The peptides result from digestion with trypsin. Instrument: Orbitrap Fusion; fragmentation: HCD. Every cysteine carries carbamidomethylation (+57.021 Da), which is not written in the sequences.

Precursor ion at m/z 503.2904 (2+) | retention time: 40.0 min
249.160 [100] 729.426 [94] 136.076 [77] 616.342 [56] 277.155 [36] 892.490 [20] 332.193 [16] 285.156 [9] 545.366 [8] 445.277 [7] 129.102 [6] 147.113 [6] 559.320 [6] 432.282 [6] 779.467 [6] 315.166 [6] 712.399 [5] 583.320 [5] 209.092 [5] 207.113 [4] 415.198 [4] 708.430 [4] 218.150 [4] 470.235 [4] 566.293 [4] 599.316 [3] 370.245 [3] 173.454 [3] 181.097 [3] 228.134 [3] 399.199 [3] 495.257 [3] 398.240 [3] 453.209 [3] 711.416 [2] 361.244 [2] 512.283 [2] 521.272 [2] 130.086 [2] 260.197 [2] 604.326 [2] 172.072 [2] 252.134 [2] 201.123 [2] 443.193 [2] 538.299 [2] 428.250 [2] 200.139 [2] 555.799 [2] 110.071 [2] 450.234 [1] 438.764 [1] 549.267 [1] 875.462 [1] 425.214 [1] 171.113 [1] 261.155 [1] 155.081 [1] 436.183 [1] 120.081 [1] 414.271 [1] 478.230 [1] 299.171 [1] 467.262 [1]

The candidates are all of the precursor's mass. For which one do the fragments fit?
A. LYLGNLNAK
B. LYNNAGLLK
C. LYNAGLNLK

A = LYLGNLNAK.

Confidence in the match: 99%
Peaks accounted for: y1-H2O (129.102), y1-NH3 (130.086), Y immonium (136.076), y1 (147.113), LG internal (171.113), GN internal (172.072), y2-H2O (200.139), y2-NH3 (201.123), y2 (218.150), NL internal (228.134), a2 (249.160), b2 (277.155), LGN internal (285.156), LNA internal (299.171), y3-NH3 (315.166), y3 (332.193), LGNL internal (398.240), GNLN internal (399.199), y4-NH3 (428.250), y4 (445.277), y5 (559.320), y6-NH3 (599.316), y6 (616.342), y7-NH3 (712.399), y7 (729.426), y8-NH3 (875.462), y8 (892.490)